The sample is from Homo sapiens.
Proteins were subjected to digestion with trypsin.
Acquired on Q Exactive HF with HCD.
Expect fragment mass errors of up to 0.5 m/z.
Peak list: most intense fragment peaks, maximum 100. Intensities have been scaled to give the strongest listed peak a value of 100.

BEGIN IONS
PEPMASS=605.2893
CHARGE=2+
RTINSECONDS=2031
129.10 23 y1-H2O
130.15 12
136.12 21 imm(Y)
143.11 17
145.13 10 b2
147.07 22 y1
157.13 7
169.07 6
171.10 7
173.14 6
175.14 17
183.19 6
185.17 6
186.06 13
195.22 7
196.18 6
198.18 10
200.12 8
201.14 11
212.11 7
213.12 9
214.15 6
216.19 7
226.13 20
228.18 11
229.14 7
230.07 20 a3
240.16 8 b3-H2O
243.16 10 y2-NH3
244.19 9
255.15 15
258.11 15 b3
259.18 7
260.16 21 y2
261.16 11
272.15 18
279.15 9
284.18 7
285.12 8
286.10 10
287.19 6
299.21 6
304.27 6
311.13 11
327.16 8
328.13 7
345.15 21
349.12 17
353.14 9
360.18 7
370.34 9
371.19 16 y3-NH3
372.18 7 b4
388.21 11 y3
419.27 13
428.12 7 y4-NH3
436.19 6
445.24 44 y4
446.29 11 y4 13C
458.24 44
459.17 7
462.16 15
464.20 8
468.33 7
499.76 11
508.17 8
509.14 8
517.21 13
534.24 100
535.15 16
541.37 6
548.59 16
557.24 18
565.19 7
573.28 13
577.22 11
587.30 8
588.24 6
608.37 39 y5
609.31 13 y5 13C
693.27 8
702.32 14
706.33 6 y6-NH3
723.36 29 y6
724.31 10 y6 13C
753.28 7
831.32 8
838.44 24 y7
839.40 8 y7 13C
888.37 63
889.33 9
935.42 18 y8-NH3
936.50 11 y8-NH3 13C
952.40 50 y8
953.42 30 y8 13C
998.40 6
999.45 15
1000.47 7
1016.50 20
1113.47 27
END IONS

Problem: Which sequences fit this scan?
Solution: SGINDDYGQLK
Conf.: secure, 99%